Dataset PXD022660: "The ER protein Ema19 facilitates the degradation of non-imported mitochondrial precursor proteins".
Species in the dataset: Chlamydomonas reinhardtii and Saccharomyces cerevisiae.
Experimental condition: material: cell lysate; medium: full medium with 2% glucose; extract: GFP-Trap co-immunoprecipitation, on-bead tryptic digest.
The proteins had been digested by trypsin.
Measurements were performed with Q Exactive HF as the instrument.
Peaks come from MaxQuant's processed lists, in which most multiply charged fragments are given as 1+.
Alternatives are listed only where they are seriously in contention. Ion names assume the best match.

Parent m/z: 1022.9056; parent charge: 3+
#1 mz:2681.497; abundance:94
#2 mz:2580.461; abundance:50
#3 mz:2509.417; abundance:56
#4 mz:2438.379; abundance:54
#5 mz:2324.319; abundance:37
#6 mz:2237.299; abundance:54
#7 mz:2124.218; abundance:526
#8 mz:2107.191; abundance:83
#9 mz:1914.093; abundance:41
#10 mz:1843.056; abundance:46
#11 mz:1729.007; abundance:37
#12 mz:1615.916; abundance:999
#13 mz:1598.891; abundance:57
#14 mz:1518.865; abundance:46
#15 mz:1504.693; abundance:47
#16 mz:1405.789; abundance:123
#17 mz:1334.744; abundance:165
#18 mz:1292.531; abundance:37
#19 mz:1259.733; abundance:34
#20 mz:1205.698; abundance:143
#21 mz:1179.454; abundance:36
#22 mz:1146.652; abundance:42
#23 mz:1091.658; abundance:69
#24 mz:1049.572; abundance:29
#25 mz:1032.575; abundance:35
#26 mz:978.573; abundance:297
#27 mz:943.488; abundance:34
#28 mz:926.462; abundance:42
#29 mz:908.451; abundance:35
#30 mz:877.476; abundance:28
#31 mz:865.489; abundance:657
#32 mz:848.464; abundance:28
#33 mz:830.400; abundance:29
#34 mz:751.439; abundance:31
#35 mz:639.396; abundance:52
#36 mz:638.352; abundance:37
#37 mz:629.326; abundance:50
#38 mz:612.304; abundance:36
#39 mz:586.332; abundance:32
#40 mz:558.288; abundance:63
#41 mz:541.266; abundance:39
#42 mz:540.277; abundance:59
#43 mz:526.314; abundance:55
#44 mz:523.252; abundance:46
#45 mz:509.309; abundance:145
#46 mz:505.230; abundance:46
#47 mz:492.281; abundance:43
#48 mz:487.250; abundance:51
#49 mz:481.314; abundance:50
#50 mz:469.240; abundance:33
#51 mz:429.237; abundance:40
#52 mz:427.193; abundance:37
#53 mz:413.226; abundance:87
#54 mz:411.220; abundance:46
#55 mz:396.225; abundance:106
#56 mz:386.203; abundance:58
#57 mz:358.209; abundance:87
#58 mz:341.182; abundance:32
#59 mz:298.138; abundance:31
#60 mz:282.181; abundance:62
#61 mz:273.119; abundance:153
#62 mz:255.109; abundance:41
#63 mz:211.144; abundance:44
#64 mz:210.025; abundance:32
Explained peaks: y3 at 413.226, y4 at 526.314, y5 at 639.396, y7 at 865.489, y8 at 978.573, y9 at 1091.658, y10 at 1205.698, y11 at 1334.744, y12 at 1405.789, y13 at 1518.865, y14 at 1615.916, y15 at 1729.007, y16 at 1843.056, y17 at 1914.093, y19 at 2124.218, y20 at 2237.299, y21 at 2324.319, y22 at 2438.379, y23 at 2509.417, y24 at 2580.461, y25 at 2681.497, b3 at 273.119, b4 at 386.203, b5 at 487.250, b6 at 558.288, b7 at 629.326, b9 at 830.400, b10 at 943.488, y7-NH3 at 848.464, y14-NH3 at 1598.891, y19-NH3 at 2107.191, b3-H2O at 255.109, b5-H2O at 469.240, b6-H2O at 540.277, b6-NH3 at 541.266, b7-NH3 at 612.304, b10-NH3 at 926.462, a4 at 358.209, int LP at 211.144, int PLA at 282.181, int PLAN at 396.225, int PLANL at 509.309, int PLAENI at 638.352
Proposed peptides:
1. ASNITAANSLPLANLPLAENILPEIITHR: 0.99
Modified residues: none; Mass error: +2.5 ppm; Explained intensity: 86%; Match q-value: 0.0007; Source protein: COPII coat assembly protein SEC16 (SEC16, P48415); Protein's organism: Saccharomyces cerevisiae; Neutral mass: 3065.695 Da; Order not shown by the fragments: A1-N3, P11-L12, P23-E24, T27-R29